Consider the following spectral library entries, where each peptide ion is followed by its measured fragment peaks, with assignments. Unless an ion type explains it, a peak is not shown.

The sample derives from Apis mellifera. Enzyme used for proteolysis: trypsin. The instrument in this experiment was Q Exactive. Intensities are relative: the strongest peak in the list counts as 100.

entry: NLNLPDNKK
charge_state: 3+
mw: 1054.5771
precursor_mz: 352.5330
129.102  92 [y_1-H2O] | 130.087  27 [y_1-NH3] | 147.113  37 [y_1] | 186.616  6 [y_3-NH3++] | 200.139  51 [a_2] | 211.108  19 [b_2-NH3]
228.135  15 [b_2] | 275.208  11 [y_2] | 327.130  9 [internal PDN] | 389.251  26 [y_3] | 455.226  14 [internal PDNK] | 504.277  21 [y_4]
583.320  12 [y_5-H2O] | 601.331  100 [y_5]
Match confidence: near certain, 99%

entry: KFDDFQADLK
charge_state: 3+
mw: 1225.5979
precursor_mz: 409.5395
120.081  100 [F immonium] | 129.102  60 [y_1-H2O] | 130.086  23 [y_1-NH3] | 147.113  31 [y_1] | 260.196  30 [y_2] | 357.214  6 [y_3-H2O]
375.228  5 [y_3] | 391.197  11 [b_3] | 446.262  7 [y_4] | 506.223  16 [b_4] | 557.289  6 [y_5-NH3] | 635.289  3 [b_5-H2O]
Match confidence: near certain, 99%

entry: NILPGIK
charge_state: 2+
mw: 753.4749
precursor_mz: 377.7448
129.102  100 [y_1-H2O] | 130.086  47 [y_1-NH3] | 147.113  63 [y_1] | 200.140  60 [a_2] | 228.134  6 [b_2] | 260.197  27 [y_2]
268.166  32 [internal LPG] | 317.217  10 [y_3] | 414.270  71 [y_4] | 527.356  37 [y_5]
Match confidence: near certain, 98%

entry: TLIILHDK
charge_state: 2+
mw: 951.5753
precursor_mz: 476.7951
110.071  28 [H immonium] | 129.102  34 [y_1-H2O] | 130.086  15 [y_1-NH3] | 147.113  16 [y_1] | 187.144  100 [a_2] | 197.128  4 [b_2-H2O]
199.180  11 [internal LI-CO] | 215.139  36 [b_2] | 223.154  3 [internal LH-CO] | 227.176  5 [internal LI] | 251.150  14 [internal LH] | 253.093  19 [internal HD]
262.139  11 [y_2] | 313.185  4 [y_5++] | 364.233  8 [internal ILH] | 366.177  10 [internal LHD] | 381.187  6 [y_3-H2O] | 399.198  35 [y_3]
479.263  5 [internal ILHD] | 512.282  28 [y_4] | 625.366  28 [y_5] | 738.450  44 [y_6]
Match confidence: near certain, 99%